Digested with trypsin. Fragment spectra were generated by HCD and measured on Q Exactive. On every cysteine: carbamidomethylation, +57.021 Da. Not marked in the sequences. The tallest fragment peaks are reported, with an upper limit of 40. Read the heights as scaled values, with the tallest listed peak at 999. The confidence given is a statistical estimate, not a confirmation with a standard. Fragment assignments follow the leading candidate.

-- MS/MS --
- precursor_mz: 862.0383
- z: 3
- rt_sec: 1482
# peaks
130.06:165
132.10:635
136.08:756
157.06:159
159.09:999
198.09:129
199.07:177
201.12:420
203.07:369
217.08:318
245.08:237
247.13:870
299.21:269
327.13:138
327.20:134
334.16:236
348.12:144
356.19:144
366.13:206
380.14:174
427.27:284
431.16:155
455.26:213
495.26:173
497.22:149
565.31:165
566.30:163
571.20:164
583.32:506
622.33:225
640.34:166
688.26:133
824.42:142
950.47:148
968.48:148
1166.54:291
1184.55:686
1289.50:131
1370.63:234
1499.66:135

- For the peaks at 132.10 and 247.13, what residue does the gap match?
  For a gap of 115.03, the match is aspartate (D), with residue mass 115.03.

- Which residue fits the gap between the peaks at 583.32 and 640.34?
  With a residue mass of 57.02, glycine (G) matches the gap of 57.02.

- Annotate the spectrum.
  [(159.09, "immonium W"), (247.13, "y2"), (136.08, "immonium Y"), (1184.55, "b14"), (132.10, "y1"), (583.32, "b7"), (203.07, "int. SD"), (217.08, "int. SE"), (1166.54, "b14-18"), (427.27, "a6"), (299.21, "a4"), (245.08, "int. ED"), (334.16, "y3"), (1370.63, "b15"), (622.33, "b8-18"), (455.26, "b6"), (366.13, "int. YSD"), (199.07, "int. SE-18"), (380.14, "int. SEY"), (640.34, "b8"), (565.31, "b7-18"), (566.30, "b7-17"), (431.16, "int. WED"), (497.22, "y4"), (950.47, "b12-18"), (968.48, "b12"), (348.12, "int. YSD-18"), (824.42, "b10"), (1499.66, "b16"), (327.20, "b4")]

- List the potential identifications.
  1. VGGLGAQGPSGSSEWEDEQSEYSDI, very strong

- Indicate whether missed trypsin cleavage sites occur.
  Zero missed sites.

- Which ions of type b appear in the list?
  b4, b6, b7, b8, b10, b12, b14, b15 and b16.

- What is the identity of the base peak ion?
  For m/z 159.09, the assignment is immonium W: the immonium ion of tryptophan.